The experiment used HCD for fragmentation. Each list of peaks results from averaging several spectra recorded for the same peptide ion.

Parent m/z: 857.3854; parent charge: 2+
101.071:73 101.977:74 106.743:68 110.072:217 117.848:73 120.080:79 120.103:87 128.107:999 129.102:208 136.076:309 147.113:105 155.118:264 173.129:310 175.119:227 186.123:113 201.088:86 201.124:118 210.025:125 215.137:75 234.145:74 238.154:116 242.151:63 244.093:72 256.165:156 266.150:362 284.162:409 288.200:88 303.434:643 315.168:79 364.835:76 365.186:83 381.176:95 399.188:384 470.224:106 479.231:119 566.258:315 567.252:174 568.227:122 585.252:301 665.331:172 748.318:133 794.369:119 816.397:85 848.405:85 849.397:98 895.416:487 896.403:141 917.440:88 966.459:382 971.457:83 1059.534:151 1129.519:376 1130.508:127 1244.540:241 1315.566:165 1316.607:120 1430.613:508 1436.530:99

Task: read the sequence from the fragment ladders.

The precursor appears at m/z 857.3854 with charge 2+; its neutral mass is 1712.756 Da.

With water plus a proton (19.018) as the starting point, the y ladder from the C-terminus reads:
y1 147.113: +128.095 = K
y2 234.145: +87.032 = S
y3 365.186: +131.041 = M
y4 479.231: +114.045 = N
y5 566.258: +87.027 = S
y6 665.331: +99.073 = V
y7 794.369: +129.038 = E
y8 895.416: +101.047 = T
y9 966.459: +71.043 = A
y10 1129.519: +163.060 = Y
y11 1244.540: +115.021 = D
y12 1315.566: +71.026 = A
y13 1430.613: +115.047 = D
How far from the last y ion to MH+? 283.15 = possibly P + W (order not shown)

The b-ion series, read from the N-terminus, with a start of 1.007 (one proton):
b(n) 284.162: +283.155 = a stretch of undetermined residues
b(n) 399.188: +115.026 = D
b(n) 470.224: +71.036 = A
b(n) 585.252: +115.028 = D
b(n) 748.318: +163.066 = Y

Combined: [283.155 Da]DADYATEVSNMSK. These steps give only the mass of each gap.

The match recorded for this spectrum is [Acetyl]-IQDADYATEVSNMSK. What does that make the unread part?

283.155 Da is [Acetyl]-IQ, whose residues add up to 283.153.
Total: 1712.756 Da calculated, 1712.756 Da from the precursor.

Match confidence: secure
Fragment annotation: imm. Q at 101.071 | a1 at 128.107 | y1-H2O at 129.102 | imm. Y at 136.076 | y1 at 147.113 | y2 at 234.145 | internal QD at 244.093 | a2 at 256.165 | b2-H2O at 266.150 | b2 at 284.162 | y3 at 365.186 | b3-H2O at 381.176 | b3 at 399.188 | b4 at 470.224 | y4 at 479.231 | y5 at 566.258 | y5 M+1 at 567.252 | b5-NH3 at 568.227 | b5 at 585.252 | y6 at 665.331 | b6 at 748.318 | y7 at 794.369 | y8 at 895.416 | y9 at 966.459 | y10 at 1129.519 | b10-H2O at 1130.508 | y11 at 1244.540 | y12 at 1315.566 | y13 at 1430.613